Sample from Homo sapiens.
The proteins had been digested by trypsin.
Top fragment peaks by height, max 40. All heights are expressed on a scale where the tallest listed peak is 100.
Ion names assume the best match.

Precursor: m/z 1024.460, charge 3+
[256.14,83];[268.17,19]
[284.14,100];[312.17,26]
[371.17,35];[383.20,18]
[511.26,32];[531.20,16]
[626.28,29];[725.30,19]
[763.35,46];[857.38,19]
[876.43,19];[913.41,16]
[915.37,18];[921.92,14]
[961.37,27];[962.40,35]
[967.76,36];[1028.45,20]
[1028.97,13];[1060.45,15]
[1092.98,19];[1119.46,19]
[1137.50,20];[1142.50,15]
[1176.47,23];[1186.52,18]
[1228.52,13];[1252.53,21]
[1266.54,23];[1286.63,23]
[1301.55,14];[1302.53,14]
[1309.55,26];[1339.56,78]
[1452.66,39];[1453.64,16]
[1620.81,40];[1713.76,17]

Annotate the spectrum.
y3 (312.17), y4 (383.20), y6 (511.26), y7 (626.28), y8 (763.35), y9 (876.43), y11 (1137.50), y12 (1252.53), y13 (1339.56), y14 (1452.66), y16 (1713.76), y16 2+ (857.38), y19 2+ (1028.45), y20 2+ (1092.98), y21 2+ (1142.50), b3 (268.17), b23 2+ (1309.55), int. PW-CO (256.14), int. PW (284.14), int. PWS (371.17)

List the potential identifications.
GLPWSC[Carbamidomethyl]SVEDVQNFLSDC[Carbamidomethyl]TIHDGAAGVH (99%)

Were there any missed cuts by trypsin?
Missed sites: 0.

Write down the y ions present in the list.
y3, y4, y6, y7, y8, y9, y11, y12, y13, y14, y16, y19, y20 and y21.

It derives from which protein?
Heterogeneous nuclear ribonucleoprotein F (HNRNPF, P52597), residues 17 to 44.